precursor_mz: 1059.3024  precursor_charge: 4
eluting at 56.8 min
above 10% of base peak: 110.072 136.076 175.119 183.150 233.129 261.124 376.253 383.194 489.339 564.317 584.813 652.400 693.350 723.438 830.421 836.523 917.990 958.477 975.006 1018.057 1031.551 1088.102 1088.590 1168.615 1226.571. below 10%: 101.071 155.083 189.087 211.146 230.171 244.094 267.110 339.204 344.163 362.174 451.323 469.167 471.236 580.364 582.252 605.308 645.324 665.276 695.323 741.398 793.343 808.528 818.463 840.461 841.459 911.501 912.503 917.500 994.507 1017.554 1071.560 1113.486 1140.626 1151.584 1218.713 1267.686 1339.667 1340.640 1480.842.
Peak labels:
101.07: imm(Q)
110.07: imm(H)
136.08: imm(Y)
155.08: int PG
175.12: y1
183.15: int IP-CO
189.09: int TS
211.15: int IP
233.13: int PY-CO
244.09: int DQ
261.12: int PY
267.11: int HE
339.20: int PIQ
344.16: int PYT-H2O
362.17: int PYT
376.25: b1
383.19: int PGLD
469.17: int SHED
471.24: y7-NH3²⁺
489.34: b2
564.32: y4
584.81: y9²⁺
605.31: int PIQHE
645.32: int PGLDYV
652.40: b3
665.28: int PYTSTD
723.44: b4
808.53: a5
830.42: y6
836.52: b5
917.50: b14²⁺
958.48: y7
975.01: b15²⁺
1031.55: b16²⁺
1071.56: y8
1088.10: b17²⁺
1151.58: y9-NH3
1168.62: y9
1218.71: b9
1267.69: y10
1480.84: b11
Match: [+304.2071]-ALYAIPGLDYVSHEDILPYTSTDQVPIQHELFER
Posterior probability: 0.99
Lower-ranked matches: n/a
Modifications: a TMTpro tag on the N-terminus; Monoisotopic mass: 4233.1595 Da; Mass error: +5.0 ppm; Bonds covered: 18 of 33; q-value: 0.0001; Observed mass: 4233.180 Da; Order not shown by the fragments: P6-D9, Y10-V11, S12-E14, P18-Q24, H29-E30, L31-E33

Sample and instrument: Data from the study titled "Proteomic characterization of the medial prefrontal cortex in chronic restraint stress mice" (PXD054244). Organism: Mus musculus. Conditions of this sample: material: medial prefrontal cortex. The digestion used trypsin. Instrument of acquisition: Orbitrap Fusion Lumos.